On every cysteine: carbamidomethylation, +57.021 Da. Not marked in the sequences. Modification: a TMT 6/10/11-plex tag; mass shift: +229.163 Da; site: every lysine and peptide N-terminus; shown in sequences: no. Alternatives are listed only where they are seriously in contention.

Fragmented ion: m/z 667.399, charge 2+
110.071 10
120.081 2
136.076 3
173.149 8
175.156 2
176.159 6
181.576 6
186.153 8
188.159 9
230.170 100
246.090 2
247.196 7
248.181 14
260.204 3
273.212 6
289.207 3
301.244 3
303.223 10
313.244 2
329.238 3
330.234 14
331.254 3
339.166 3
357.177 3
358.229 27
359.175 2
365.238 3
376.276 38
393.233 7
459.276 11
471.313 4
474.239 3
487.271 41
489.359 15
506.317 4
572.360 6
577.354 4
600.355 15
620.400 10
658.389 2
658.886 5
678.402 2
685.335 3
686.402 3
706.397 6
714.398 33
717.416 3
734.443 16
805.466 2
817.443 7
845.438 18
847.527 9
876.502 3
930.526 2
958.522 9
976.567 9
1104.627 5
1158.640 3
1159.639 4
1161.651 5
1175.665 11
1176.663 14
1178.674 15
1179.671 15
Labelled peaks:
y1 +K	376.276
y2 +L	489.359
y3 +M	620.400
y4 +N	734.443
y5 +I	847.527
y6 +E	976.567
b1 +Q	358.229
b2 +E	487.271
b3 +I	600.355
b4 +N	714.398
b5 +M	845.438
b6 +L	958.522
y4-17	717.416
a1	330.234
a2	459.276
a3	572.360
a4	686.402
a5	817.443
a6	930.526
precursor-18^2	658.389
precursor-17^2	658.886
NM internal	246.090
EIN-18 internal	339.166
EIN internal	357.177
INM internal	359.175
whole tag	230.170
Sequences that fit: {"QEINMLK": "99%"}
Mods: only the fixed ones | Chemical formula: C53[13C]8H106N12[15N]2O16S | Calculated monoisotopic mass: 1332.7841 Da | Backbone bonds with an ion: 6 of 6 | Order not fixed by the main ion series: none

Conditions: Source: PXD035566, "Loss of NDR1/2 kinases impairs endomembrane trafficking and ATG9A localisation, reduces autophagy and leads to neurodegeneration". The origin of the sample is Mus musculus. The sample: strain: C57BL/6J background; material: hippocampus; time: postnatal day 20; extract: total proteome (phospho-enrichment flow-through), high-pH reversed-phase fraction; tmt mix: 5 control and 5 Ndr1/2 double knockout hippocampi; fraction: high-pH fraction 4. Protease for the digest: trypsin. Fragmentation: HCD; instrument: Orbitrap Eclipse.